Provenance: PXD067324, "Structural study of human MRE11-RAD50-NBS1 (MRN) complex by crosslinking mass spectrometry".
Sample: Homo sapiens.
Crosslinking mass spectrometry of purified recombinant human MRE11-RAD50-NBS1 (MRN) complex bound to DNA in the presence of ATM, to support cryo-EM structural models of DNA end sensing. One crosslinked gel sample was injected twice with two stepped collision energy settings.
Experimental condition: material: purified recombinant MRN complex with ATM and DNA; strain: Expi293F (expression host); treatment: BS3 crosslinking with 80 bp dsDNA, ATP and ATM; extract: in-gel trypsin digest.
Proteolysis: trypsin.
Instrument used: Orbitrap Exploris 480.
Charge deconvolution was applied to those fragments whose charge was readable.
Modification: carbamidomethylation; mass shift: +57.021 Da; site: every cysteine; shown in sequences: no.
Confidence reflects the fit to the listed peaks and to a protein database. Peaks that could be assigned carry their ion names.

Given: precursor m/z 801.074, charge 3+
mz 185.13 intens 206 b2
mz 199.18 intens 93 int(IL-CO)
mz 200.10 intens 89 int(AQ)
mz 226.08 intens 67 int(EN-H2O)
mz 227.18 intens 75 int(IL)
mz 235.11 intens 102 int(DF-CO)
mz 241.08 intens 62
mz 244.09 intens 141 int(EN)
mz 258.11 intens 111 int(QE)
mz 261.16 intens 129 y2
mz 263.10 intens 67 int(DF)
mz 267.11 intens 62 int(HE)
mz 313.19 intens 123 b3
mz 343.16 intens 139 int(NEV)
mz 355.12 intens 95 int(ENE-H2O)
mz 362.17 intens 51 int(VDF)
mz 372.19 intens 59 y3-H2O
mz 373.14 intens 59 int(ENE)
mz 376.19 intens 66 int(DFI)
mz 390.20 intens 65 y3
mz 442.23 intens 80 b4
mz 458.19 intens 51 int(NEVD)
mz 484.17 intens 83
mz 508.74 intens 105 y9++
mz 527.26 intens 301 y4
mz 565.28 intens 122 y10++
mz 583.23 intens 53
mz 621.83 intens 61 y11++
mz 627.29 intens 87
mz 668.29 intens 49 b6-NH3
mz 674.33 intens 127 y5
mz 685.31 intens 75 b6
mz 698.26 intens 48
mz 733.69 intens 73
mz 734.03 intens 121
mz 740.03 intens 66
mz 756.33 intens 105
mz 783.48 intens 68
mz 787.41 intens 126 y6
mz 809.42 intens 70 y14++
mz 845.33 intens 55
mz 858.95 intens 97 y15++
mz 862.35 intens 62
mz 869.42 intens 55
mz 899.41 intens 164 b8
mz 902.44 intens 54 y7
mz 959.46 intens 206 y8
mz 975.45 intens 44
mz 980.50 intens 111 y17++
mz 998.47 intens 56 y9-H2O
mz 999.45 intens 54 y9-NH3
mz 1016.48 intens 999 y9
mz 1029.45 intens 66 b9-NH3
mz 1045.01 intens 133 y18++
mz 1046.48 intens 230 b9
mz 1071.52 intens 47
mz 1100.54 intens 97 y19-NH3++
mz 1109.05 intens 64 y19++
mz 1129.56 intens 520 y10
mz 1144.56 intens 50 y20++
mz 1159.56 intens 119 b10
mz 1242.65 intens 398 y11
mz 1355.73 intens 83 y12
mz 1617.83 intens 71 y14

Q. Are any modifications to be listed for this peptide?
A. None.

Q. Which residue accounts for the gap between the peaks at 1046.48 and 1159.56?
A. With a residue mass of 113.08, leucine or isoleucine (L/I) matches the gap of 113.08.

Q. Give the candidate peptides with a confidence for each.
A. LAQENEVDFILLGGDLFHENK
Probability correct: 99%
Not ruled out: none found

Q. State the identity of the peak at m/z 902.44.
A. The ion at m/z 902.44 is y7, corresponding to the last 7 residues (DLFHENK), charge 1+.

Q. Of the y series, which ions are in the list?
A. y2, y3, y4, y5, y6, y7, y8, y9, y10, y11, y12, y14, y15, y17, y18, y19 and y20.

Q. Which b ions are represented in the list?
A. b2, b3, b4, b6, b8, b9 and b10.

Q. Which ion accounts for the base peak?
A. You are looking at y9 at m/z 1016.48, which corresponds to the last 9 residues (GGDLFHENK), charge 1+.